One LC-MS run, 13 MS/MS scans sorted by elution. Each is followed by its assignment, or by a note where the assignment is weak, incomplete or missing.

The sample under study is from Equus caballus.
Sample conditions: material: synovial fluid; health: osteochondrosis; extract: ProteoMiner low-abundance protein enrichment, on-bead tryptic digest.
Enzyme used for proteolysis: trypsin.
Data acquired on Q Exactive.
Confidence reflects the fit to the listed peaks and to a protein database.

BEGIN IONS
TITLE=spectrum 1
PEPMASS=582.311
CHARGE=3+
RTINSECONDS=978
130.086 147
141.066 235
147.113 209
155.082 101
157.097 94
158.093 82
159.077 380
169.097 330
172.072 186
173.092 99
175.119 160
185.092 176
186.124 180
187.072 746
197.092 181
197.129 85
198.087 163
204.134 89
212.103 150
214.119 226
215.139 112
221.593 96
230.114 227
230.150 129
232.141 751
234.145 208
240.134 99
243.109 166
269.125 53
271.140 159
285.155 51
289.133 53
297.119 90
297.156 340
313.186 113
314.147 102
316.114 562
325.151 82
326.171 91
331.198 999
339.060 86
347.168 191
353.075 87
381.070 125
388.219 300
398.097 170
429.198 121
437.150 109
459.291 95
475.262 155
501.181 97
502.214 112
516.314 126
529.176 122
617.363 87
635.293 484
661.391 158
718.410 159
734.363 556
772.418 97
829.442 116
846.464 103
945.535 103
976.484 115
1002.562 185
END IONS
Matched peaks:
147.113 → y1 +K
234.145 → y2 +S
331.198 → y3 +P
516.314 → y4 +K[+57.0215]
617.363 → y5 +T
718.410 → y6 +T
846.464 → y7 +Q
945.535 → y8 +V
1002.562 → y9 +G
214.119 → b2 +VN
271.140 → b3 +G
130.086 → y1-17
313.186 → y3-18
157.097 → y3-18^2
829.442 → y7-17
197.092 → b2-17
325.151 → b4-17
186.124 → a2
243.109 → int(NGA)
285.155 → int(QGV)
314.147 → int(NGAA)
388.219 → int(TTK[+57.0215])
Possible identities: {"VNGAATTQGVQTTK[+57.0215]PSK": "more likely than not, 70%"}

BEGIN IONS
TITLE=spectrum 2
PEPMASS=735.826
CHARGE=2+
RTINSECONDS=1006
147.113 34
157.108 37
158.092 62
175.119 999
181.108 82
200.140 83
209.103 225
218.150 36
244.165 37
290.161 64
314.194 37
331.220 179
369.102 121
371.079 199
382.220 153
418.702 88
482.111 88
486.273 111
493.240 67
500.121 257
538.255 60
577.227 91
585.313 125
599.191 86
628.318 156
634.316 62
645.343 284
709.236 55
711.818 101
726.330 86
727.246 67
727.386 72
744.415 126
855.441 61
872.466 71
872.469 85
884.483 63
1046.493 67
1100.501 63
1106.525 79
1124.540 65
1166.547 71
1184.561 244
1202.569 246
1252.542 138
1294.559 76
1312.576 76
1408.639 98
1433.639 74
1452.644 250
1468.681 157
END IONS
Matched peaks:
175.119 → y1 +R
331.220 → y2 +R
645.343 → y5 +GQE
744.415 → y6 +V
872.469 → y7 +Q
486.273 → y8^2 +V
1124.540 → y9 +E[+23.9581]
500.121 → b5
599.191 → b6 +V
727.246 → b7 +Q
157.108 → y1-18
158.092 → y1-17
314.194 → y2-17
628.318 → y5-17
727.386 → y6-17
855.441 → y7-17
1106.525 → y9-18
482.111 → b5-18
709.236 → b7-18
Possible identities: {"SGSDEVQVGQERR + an aluminium ion in place of three protons (+23.958 Da) (site open)": "highly likely, 90%"}

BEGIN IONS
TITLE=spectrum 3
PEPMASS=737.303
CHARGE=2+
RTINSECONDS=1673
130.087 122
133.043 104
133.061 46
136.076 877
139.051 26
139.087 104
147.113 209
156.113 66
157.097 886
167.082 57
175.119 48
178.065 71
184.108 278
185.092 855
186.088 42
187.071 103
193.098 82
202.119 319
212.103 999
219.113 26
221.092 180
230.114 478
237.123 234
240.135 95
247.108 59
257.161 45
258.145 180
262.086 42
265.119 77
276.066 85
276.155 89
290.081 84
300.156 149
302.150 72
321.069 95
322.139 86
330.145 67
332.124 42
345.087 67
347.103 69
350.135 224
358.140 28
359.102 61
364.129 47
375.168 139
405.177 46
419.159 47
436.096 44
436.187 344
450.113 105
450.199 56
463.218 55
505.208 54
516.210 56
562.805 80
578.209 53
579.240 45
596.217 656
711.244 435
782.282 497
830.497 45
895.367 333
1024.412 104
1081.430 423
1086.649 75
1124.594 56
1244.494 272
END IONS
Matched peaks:
147.113 → y1 +K
276.155 → y2 +E
436.187 → y3 +C[+57.0215]
596.217 → y4 +C[+57.0215]
711.244 → y5 +D
782.282 → y6 +A
895.367 → y7 +L
1024.412 → y8 +E
1081.430 → y9 +G
1244.494 → y10 +Y
230.114 → b2 +[+57.0215]-AT
450.199 → b4 +YG
579.240 → b5 +E
130.087 → y1-17
258.145 → y2-18
419.159 → y3-17
578.209 → y4-18
212.103 → b2-18
375.168 → b3-18
202.119 → a2
187.071 → int(GE)
193.098 → int(YG-28)
221.092 → int(YG)
237.123 → int(TY-28)
247.108 → int(TY-18)
262.086 → int(C[+57.0215]E-28)
265.119 → int(TY)
276.066 → int(DC[+57.0215])
290.081 → int(C[+57.0215]E)
300.156 → int(GEL)
321.069 → int(C[+57.0215]C[+57.0215])
322.139 → int(TYG)
332.124 → int(YGE-18)
347.103 → int(ADC[+57.0215])
350.135 → int(YGE)
436.096 → int(DC[+57.0215]C[+57.0215])
450.113 → int(C[+57.0215]C[+57.0215]E)
463.218 → int(YGEL)
133.043 → imm. C(cam)
136.076 → imm. Y
Possible identities: {"[+57.0215]-ATYGELADC[+57.0215]C[+57.0215]EK": "more likely than not, 70%"}

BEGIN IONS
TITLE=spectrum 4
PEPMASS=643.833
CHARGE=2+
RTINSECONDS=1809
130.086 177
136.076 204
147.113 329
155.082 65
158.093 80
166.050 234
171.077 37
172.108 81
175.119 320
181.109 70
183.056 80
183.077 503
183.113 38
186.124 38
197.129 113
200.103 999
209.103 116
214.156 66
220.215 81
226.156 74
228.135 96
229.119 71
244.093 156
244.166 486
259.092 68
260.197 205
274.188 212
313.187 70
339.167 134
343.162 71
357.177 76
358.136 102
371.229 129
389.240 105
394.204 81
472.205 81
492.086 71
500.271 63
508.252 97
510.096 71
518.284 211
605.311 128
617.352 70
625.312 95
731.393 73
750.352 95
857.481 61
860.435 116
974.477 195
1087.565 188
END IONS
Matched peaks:
147.113 → y1 +K
260.197 → y2 +L
389.240 → y3 +E
518.284 → y4 +E
617.352 → y5 +V
731.393 → y6 +N
860.435 → y7 +Q[+0.9840]
974.477 → y8 +N
1087.565 → y9 +I
200.103 → b2 +AQ
313.187 → b3 +I
130.086 → y1-17
371.229 → y3-18
500.271 → y4-18
183.077 → b2-17
172.108 → a2
228.135 → int(IN)
229.119 → int(VE)
244.093 → int(NQ[+0.9840])
259.092 → int(EE)
343.162 → int(Q[+0.9840]NV)
357.177 → int(INQ[+0.9840])
358.136 → int(NQ[+0.9840]N)
472.205 → int(Q[+0.9840]NVE)
Possible identities: {"AQINQ[+0.9840]NVEELK": "highly likely, 85%", "AQIN[+0.9840]QNVEELK": "less likely, 5%", "AQINQN[+0.9840]VEELK": "less likely, 5%"}
Positional isomers that this scan does not fully resolve.
Modifications: deamidation on Q5
Residues the ladder does not order: A1-Q2

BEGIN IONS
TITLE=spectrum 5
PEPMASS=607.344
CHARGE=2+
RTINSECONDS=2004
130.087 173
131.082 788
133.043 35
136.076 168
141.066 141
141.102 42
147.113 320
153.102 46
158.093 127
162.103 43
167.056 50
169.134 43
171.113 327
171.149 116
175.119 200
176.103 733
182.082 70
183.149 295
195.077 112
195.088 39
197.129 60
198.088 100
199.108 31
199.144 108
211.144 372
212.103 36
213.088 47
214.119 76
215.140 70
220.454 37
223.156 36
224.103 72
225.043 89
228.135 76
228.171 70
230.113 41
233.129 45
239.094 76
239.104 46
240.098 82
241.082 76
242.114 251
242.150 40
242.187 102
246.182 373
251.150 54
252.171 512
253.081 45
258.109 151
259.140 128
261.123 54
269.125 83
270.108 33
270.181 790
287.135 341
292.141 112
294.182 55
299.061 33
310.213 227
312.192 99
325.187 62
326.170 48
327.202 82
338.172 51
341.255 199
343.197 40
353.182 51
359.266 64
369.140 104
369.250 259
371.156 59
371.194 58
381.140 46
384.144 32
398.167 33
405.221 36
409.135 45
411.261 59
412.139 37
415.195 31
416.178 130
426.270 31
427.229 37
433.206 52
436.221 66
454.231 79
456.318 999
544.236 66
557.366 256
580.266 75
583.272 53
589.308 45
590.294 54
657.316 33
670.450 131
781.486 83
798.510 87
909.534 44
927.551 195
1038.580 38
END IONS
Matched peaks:
147.113 → y1 +K
246.182 → y2 +V
359.266 → y3 +L
456.318 → y4 +P
557.366 → y5 +T
670.450 → y6 +L
798.510 → y7 +Q
927.551 → y8 +E
287.135 → b2 +[+57.0215]-TQ
416.178 → b3 +E
544.236 → b4 +Q
657.316 → b5 +L
130.087 → y1-17
228.171 → y2-18
341.255 → y3-18
270.181 → y5-18^2
781.486 → y7-17
909.534 → y8-18
1038.580 → y9-17
269.125 → b2-18
270.108 → b2-17
398.167 → b3-18
131.082 → a1
259.140 → a2
171.113 → int(TP-28)
183.149 → int(PL-28)
197.129 → int(LT-18)
199.108 → int(TP)
211.144 → int(PL)
215.140 → int(LT)
230.113 → int(QE-28)
240.098 → int(QE-18)
242.150 → int(QL)
258.109 → int(QE)
294.182 → int(LTP-18)
310.213 → int(PLV)
312.192 → int(LTP)
325.187 → int(QLT-18)
343.197 → int(QLT)
353.182 → int(EQL-18)
371.194 → int(EQL)
411.261 → int(TPLV)
Possible identities: {"[+57.0215]-TQEQLTPLVK": "more likely than not, 75%"}

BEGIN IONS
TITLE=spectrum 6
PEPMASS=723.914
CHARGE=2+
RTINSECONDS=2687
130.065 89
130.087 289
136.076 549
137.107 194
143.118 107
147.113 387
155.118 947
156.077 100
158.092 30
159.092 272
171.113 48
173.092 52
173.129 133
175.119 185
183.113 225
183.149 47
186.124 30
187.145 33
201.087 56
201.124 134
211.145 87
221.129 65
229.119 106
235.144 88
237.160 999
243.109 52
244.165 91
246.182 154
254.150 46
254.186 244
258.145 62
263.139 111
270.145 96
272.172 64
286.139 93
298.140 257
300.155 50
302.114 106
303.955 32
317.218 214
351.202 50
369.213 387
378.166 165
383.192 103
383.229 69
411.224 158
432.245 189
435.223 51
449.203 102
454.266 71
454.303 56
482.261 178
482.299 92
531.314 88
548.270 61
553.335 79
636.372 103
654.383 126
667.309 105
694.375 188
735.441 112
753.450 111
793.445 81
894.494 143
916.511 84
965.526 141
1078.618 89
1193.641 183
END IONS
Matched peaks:
147.113 → y1 +K
246.182 → y2 +V
317.218 → y3 +A
432.245 → y4 +D
531.314 → y5 +V
694.375 → y6 +Y
793.445 → y7 +V
894.494 → y8 +T
965.526 → y9 +A
1078.618 → y10 +L
1193.641 → y11 +D
254.186 → b2 +[+26.0157]-VK
369.213 → b3 +D
482.299 → b4 +L
553.335 → b5 +A
654.383 → b6 +T
753.450 → b7 +V
916.511 → b8 +Y
130.087 → y1-17
237.160 → b2-17
351.202 → b3-18
636.372 → b6-18
735.441 → b7-18
454.303 → a4
143.118 → int(AV-28)
171.113 → int(AV)
173.092 → int(AT)
173.129 → int(TV-28)
183.113 → int(TV-18)
201.124 → int(TV)
229.119 → int(DL)
235.144 → int(VY-28)
263.139 → int(VY)
286.139 → int(VDA)
300.155 → int(DLA)
378.166 → int(YVD)
435.223 → int(ATVY)
449.203 → int(YVDA)
136.076 → imm. Y
Possible identities: {"[+26.0157]-VKDLATVYVDAVK": "highly likely, 90%"}
Modifications: an acetaldehyde adduct on the N-terminus
Residues the ladder does not order: V1-K2

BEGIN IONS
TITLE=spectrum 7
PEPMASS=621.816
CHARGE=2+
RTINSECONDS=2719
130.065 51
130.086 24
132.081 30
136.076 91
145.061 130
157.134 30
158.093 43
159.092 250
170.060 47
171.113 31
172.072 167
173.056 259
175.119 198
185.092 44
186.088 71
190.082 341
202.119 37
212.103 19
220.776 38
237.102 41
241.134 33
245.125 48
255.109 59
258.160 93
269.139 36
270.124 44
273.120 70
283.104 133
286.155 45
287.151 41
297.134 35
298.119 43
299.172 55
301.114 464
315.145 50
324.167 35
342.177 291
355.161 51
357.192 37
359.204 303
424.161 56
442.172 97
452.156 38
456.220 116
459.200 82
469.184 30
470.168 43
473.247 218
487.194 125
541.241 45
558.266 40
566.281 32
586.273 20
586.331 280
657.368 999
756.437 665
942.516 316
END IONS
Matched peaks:
175.119 → y1 +R
359.204 → y3 +PS
473.247 → y4 +N
586.331 → y5 +L
657.368 → y6 +A
756.437 → y7 +V
942.516 → y8 +W
173.056 → b2 +N[+0.9840]G
301.114 → b3 +Q
487.194 → b4 +W
158.093 → y1-17
245.125 → y2-17
342.177 → y3-17
456.220 → y4-17
283.104 → b3-18
469.184 → b4-18
470.168 → b4-17
145.061 → a2
273.120 → a3
459.200 → a4
171.113 → int(VA)
185.092 → int(PS)
186.088 → int(GQ)
212.103 → int(NP)
258.160 → int(WV-28)
286.155 → int(WV)
287.151 → int(QW-28)
299.172 → int(ALN)
315.145 → int(QW)
357.192 → int(WVA)
159.092 → imm. W
Possible identities: {"N[+0.9840]GQWVALNPSR": "highly likely, 95%"}
Modifications: deamidation on N1
Residues the ladder does not order: N1-G2, P9-S10

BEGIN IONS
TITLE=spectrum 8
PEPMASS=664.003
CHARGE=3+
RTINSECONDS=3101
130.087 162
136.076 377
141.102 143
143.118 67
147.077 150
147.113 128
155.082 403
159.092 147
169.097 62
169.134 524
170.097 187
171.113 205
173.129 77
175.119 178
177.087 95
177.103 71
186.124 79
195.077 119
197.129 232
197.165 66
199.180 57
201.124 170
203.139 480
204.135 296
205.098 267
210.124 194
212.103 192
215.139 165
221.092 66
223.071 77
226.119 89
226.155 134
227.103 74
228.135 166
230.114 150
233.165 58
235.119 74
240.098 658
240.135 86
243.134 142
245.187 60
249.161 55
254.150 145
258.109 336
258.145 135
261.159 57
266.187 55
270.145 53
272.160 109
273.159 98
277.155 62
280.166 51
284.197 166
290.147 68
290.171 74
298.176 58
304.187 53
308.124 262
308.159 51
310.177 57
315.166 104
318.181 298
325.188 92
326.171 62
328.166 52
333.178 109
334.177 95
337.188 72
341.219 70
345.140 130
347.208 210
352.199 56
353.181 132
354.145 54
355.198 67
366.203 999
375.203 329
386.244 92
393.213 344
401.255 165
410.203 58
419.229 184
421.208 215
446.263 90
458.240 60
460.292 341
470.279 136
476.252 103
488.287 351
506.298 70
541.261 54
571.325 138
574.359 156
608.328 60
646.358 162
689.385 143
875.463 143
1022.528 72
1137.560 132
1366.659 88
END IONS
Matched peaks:
147.113 → y1 +K
333.178 → y2 +E[+57.0215]
446.263 → y3 +L
574.359 → y4 +K
689.385 → y5 +D
875.463 → y6 +W
1022.528 → y7 +F
1137.560 → y8 +D
1366.659 → y10 +TQ
258.109 → b2 +EQ
130.087 → y1-17
315.166 → y2-18
240.098 → b2-18
353.181 → b3-18
410.203 → b4-18
230.114 → a2
159.092 → imm. W
Possible identities: {"EQLGPVTQDFWDKLE[+57.0215]K": "more likely than not, 65%", "EQLGPVTQDFWDKLEK[+57.0215]": "less likely, 10%"}
Positional isomers that this scan does not fully resolve.

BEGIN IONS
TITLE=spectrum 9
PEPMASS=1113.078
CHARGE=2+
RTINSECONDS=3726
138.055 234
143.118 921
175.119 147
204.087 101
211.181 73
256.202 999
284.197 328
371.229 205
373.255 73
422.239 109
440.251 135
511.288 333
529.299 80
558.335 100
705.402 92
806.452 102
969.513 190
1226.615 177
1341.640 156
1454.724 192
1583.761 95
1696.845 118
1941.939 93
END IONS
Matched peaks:
175.119 → y1 +R
373.255 → y3 +VV
558.335 → y5 +GQ
705.402 → y6 +F
806.452 → y7 +T
969.513 → y8 +Y
1226.615 → y10 +QE
1341.640 → y11 +D
1454.724 → y12 +L
1583.761 → y13 +E
1696.845 → y14 +L
1941.939 → y17 +SSA
284.197 → b2 +[+57.0215]-LI
371.229 → b3 +S
529.299 → b5 +SA
440.251 → b4-18
511.288 → b5-18
143.118 → a1
256.202 → a2
Possible identities: {"[+57.0215]-LISSALELDQEYTFGQVVR": "more likely than not, 70%"}

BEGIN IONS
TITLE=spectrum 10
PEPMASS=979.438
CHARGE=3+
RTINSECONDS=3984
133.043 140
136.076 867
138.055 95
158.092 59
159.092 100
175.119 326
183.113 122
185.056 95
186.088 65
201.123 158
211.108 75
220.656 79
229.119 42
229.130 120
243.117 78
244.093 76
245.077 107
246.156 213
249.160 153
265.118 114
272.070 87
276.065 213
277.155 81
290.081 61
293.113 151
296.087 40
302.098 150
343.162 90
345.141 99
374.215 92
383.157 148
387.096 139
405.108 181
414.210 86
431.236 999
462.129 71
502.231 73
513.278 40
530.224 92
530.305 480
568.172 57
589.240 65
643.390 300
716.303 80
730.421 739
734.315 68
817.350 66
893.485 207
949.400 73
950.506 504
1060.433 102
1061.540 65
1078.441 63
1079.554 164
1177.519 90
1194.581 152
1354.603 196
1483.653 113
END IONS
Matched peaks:
175.119 → y1 +R
246.156 → y2 +A
374.215 → y3 +Q
431.236 → y4 +G
530.305 → y5 +V
643.390 → y6 +L
730.421 → y7 +S
893.485 → y8 +Y
950.506 → y9 +G
1079.554 → y10 +E
1194.581 → y11 +D
1354.603 → y12 +C[+57.0215]
1483.653 → y13 +E
229.119 → b2 +EV
734.315 → b6
949.400 → b8 +TN
1078.441 → b9 +E
1177.519 → b10 +V
158.092 → y1-17
229.130 → y2-17
414.210 → y4-17
513.278 → y5-17
1061.540 → y10-18
211.108 → b2-18
383.157 → b4-18
530.224 → b5-18
716.303 → b6-18
817.350 → b7-18
1060.433 → b9-18
201.123 → a2
186.088 → int(GQ)
244.093 → int(NE)
245.077 → int(DE)
249.160 → int(LY-28)
265.118 → int(YE-28)
272.070 → int(EC[+57.0215]-18)
276.065 → int(C[+57.0215]D)
277.155 → int(LY)
290.081 → int(EC[+57.0215])
293.113 → int(YE)
302.098 → int(DEG)
343.162 → int(NEV)
345.141 → int(TNE)
387.096 → int(EC[+57.0215]D-18)
405.108 → int(EC[+57.0215]D)
462.129 → int(C[+57.0215]DEG)
568.172 → int(YEC[+57.0215]D)
133.043 → imm. C(cam)
136.076 → imm. Y
159.092 → imm. W
Possible identities: {"EVN[+0.9840]GFWTNEVLYEC[+57.0215]DEGYSLVGQAR": "highly likely, 95%"}
Modifications: deamidation on N3 and carbamidomethylation on C14
Residues the ladder does not order: E1-V2, N3-W6, T7-N8, L11-Y12

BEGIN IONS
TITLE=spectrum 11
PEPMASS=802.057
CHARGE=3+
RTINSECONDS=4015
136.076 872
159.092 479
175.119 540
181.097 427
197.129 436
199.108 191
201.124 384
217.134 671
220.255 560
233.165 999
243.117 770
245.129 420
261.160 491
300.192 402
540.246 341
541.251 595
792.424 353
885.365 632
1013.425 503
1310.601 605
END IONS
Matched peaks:
175.119 → y1 +R
885.365 → y6
1013.425 → y7 +Q
1310.601 → y10 +PTV
261.160 → b2 +FI
233.165 → a2
181.097 → int(PT-18)
197.129 → int(PV)
199.108 → int(PT)
201.124 → int(IS)
136.076 → imm. Y
159.092 → imm. W
Possible identities: {"FISWSPVYLPTVQSC[+57.0215]WNYR picked at isotope +1": "highly likely, 90%"}
Modifications: carbamidomethylation on C15
Residues the ladder does not order: F1-I2, S3-L9, P10-V12, S14-Y18

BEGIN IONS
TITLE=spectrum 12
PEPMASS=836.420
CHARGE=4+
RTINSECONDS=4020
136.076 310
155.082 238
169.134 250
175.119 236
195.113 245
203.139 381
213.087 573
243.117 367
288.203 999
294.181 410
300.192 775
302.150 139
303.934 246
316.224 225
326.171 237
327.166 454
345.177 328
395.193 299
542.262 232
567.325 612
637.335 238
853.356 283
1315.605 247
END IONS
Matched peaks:
175.119 → y1 +R
288.203 → y2 +L
1315.605 → y11
155.082 → b2 +GP
302.150 → b3 +F
294.181 → int(PPV)
326.171 → int(LPD)
Possible identities: {"GPFLPDHM[+15.9949]LLPDISLAPPVPEGVFHDMDLR picked at isotope +1": "about even, 40%"}

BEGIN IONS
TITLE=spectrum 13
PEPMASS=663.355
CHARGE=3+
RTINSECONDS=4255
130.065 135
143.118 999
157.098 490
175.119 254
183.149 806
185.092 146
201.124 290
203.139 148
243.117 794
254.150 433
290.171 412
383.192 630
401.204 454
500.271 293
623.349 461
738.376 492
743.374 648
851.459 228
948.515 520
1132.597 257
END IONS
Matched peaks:
175.119 → y1 +R
623.349 → y5
738.376 → y6 +D
851.459 → y7 +I
948.515 → y8 +P
1132.597 → y10 +PS
401.204 → b3 +[+57.0215]-ITE
500.271 → b4 +V
743.374 → b6 +WG
254.150 → b2-18
383.192 → b3-18
143.118 → a1
157.098 → int(PS-28)
185.092 → int(PS)
201.124 → int(TV)
Possible identities: {"[+57.0215]-ITEVWGIPSPIDTVFTR": "more likely than not, 75%"}